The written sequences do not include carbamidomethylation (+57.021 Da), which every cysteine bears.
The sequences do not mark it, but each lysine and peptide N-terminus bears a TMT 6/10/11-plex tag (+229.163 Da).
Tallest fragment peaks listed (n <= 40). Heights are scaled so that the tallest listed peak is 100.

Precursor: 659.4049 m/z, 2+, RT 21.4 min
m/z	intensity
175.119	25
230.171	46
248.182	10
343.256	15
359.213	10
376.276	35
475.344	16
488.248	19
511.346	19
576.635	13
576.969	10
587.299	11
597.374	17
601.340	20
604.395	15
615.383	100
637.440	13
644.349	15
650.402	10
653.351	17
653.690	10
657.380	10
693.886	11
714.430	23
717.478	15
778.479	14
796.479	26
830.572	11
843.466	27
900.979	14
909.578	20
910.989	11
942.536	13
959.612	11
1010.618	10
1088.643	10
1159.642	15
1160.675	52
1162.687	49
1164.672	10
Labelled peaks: [(230.171, "tag ion"), (376.276, "y1"), (843.466, "b5"), (714.430, "b4"), (601.340, "b3"), (488.248, "b2"), (475.344, "y2"), (717.478, "y4"), (604.395, "y3"), (942.536, "b6"), (959.612, "y6"), (650.402, "p-H2O++"), (359.213, "b1")]
Putative IDs: {"EEIIEVK": 0.99}
Modified residues: only the fixed ones
Elemental formula: C54[13C]8H106N10[15N]2O18
Theoretical neutral mass: 1316.7957 Da
Share of listed intensity explained: 33%
Bonds covered: 6 of 6
Measured neutral mass: 1316.795 Da
Order not fixed by the main ion series: none

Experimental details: Origin (species): Chlamydomonas reinhardtii. The proteins were cleaved with trypsin. Spectra were recorded on Orbitrap Fusion using HCD fragmentation.